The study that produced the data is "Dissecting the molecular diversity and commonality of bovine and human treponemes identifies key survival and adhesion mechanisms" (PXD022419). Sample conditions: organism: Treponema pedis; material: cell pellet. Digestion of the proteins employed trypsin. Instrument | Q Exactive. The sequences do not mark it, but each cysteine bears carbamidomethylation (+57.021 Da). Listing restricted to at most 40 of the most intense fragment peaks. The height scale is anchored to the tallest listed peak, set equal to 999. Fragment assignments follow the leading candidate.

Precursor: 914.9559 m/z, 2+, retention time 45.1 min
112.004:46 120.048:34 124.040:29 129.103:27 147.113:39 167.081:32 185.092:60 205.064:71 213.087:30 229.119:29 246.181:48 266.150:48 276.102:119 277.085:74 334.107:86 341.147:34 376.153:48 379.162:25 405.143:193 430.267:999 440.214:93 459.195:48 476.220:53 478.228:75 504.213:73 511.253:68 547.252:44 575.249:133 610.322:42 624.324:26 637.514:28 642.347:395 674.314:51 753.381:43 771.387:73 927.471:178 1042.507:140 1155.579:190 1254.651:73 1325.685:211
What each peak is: 147.113 y1, 246.181 y2, 430.267 y4, 642.347 y6, 771.387 y7, 927.471 y9, 1042.507 y10, 1155.579 y11, 1254.651 y12, 1325.685 y13, 276.102 b3, 405.143 b4, 504.213 b5, 575.249 b6, 674.314 b7, 129.103 y1-H2O, 753.381 y7-H2O, 341.147 b4-CH4SO, 440.214 b5-CH4SO, 511.253 b6-CH4SO, 610.322 b7-CH4SO, 476.220 a5, 547.252 a6, 167.081 PS-H2O internal, 185.092 PS internal, 205.064 GM[Oxidation] internal, 213.087 PD internal, 229.119 EV internal, 277.085 M[Oxidation]E internal, 334.107 GM[Oxidation]E internal, 376.153 M[Oxidation]EV internal
Top hit: AGM[Oxidation]EVAVIDGVEPDPSVK
Match confidence: 0.99
Modifications: oxidation on M3 | Calculated mass: 1827.8924 Da | Error: +2.6 ppm | Backbone bonds with an ion: 12 of 17 | From protein: Iron-containing alcohol dehydrogenase (TPE_0336, S5ZJU8) | Precursor neutral mass: 1827.897 Da | Residues the ladder does not order: A1-M3, G10-V11, P13-D14, P15-S16